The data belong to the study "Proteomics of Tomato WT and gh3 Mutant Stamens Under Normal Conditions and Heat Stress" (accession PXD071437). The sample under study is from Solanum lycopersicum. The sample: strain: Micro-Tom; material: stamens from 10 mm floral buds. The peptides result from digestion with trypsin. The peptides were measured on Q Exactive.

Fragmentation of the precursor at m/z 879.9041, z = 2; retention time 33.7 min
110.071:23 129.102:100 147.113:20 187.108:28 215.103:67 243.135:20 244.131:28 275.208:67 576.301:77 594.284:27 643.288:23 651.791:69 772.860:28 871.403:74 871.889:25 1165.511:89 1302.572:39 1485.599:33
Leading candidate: DVLEHSC[Carbamidomethyl]NLDGEDKK
Probability correct: 0.90
Runners-up: nothing close
Calculated mass: 1757.7890 Da
Matched intensity: 84%
Cleavages seen: 6 of 14
Observed mass: 1757.794 Da
Order taken from the database: D1-V2, L3-E4, S6-D10, G11-D13
Fragment annotation: 110.071 (imm(H)); 129.102 (y1-H2O); 147.113 (y1); 187.108 (a2); 215.103 (b2); 243.135 (internal LE); 244.131 (internal DK); 275.208 (y2); 576.301 (y5); 594.284 (b5); 643.288 (y11-NH3^2); 651.791 (y11^2); 772.860 (y13^2); 1165.511 (y10); 1302.572 (y11)